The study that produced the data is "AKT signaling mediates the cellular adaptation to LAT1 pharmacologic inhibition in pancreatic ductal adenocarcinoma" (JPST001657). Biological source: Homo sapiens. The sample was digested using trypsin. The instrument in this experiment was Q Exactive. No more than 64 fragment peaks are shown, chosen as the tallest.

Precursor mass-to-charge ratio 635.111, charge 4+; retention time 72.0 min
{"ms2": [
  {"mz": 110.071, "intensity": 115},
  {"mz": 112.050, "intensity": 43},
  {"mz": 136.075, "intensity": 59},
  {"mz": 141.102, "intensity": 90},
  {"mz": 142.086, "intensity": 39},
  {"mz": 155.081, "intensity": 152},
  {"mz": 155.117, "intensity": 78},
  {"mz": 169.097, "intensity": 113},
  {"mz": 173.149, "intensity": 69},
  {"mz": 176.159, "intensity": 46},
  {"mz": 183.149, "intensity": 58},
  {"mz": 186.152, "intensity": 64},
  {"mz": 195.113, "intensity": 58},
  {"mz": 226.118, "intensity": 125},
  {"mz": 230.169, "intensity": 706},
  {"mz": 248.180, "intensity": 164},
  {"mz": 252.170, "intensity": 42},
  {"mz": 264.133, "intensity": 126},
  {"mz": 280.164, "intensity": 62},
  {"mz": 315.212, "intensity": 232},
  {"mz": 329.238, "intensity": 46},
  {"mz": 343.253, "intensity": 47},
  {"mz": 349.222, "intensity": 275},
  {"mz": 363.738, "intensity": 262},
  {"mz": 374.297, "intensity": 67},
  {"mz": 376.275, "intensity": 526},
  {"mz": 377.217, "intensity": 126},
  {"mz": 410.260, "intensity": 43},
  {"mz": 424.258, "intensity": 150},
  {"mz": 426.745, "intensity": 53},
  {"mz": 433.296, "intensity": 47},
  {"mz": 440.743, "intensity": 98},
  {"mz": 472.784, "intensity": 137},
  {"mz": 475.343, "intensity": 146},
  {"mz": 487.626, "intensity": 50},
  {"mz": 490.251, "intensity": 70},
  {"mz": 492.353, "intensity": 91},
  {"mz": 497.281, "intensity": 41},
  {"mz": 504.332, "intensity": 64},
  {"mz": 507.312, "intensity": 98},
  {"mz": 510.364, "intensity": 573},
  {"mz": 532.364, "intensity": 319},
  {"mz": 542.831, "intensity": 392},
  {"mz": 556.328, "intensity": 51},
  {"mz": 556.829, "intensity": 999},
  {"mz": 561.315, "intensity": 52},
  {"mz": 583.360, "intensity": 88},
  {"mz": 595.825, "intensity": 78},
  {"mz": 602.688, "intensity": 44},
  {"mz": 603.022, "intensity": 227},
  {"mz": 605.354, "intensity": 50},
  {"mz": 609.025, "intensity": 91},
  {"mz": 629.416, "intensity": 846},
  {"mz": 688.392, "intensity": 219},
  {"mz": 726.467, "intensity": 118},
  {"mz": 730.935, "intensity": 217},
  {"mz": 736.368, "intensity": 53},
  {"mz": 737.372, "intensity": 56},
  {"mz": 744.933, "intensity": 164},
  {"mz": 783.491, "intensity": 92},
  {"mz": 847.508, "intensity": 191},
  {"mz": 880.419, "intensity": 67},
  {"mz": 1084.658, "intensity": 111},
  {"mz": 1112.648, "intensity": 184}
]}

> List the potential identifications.
[TMT6plex]-MEK[TMT6plex]PPAPPS[Phospho]LPAGPPGVK[TMT6plex]
How sure: very high, 99%
Also possible: none in contention

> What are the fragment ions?
376.275: y1 | 475.343: y2 | 532.364: y3 | 629.416: y4 | 315.212: y4++ | 726.467: y5 | 363.738: y5++ | 783.491: y6 | 490.251: b2 | 847.508: b3 | 424.258: b3++ | 472.784: b4++ | 1112.648: b6 | 556.829: b6++ | 605.354: b7++ | 688.392: b9-H3PO4++ | 744.933: b10-H3PO4++ | 1084.658: a6 | 141.102: int(PA-CO) | 155.081: int(GP) | 169.097: int(PA) | 195.113: int(PP) | 226.118: int(PAG) | 230.169: cleaved tag

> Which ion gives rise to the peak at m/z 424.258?
The m/z 424.258 peak is b3++, meaning the first 3 residues (MEK), charge 2+.

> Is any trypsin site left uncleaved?
Zero missed sites.

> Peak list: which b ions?
b2, b3, b4, b6 and b7.